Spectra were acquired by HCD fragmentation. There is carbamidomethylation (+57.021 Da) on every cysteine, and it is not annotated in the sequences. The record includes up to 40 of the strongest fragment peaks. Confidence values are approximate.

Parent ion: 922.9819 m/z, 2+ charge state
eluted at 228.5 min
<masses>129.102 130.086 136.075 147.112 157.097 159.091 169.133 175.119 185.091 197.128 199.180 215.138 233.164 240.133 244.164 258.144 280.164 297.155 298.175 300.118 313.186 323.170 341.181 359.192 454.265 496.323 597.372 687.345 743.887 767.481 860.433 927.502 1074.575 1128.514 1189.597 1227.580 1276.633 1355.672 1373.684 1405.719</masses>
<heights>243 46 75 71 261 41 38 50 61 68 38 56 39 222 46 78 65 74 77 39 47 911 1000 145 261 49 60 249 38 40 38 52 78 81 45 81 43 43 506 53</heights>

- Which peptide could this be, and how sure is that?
  [Carbamyl]-LTTLPSDFCGLTHLVK (0.99)

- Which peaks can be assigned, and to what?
  147.112 is y1; 496.323 is y4; 597.372 is y5; 767.481 is y7; 927.502 is y8; 1074.575 is y9; 1189.597 is y10; 1276.633 is y11; 1373.684 is y12; 687.345 is y12 2+; 743.887 is y13 2+; 157.097 is b1; 258.144 is b2; 359.192 is b3; 130.086 is y1-NH3; 1355.672 is y12-H2O; 240.133 is b2-H2O; 341.181 is b3-H2O; 454.265 is b4-H2O; 129.102 is a1; 185.091 is int PS; 197.128 is int TL-H2O; 215.138 is int TL; 280.164 is int LPS-H2O; 298.175 is int LPS; 300.118 is int PSD

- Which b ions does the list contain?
  b1, b2 and b3.

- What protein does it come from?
  Leucine-rich repeat-containing protein 59 (LRRC59, Q96AG4), residues 51 to 66.

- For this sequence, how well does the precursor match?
  Theoretical m/z = 922.9824, thus error = -0.5 ppm.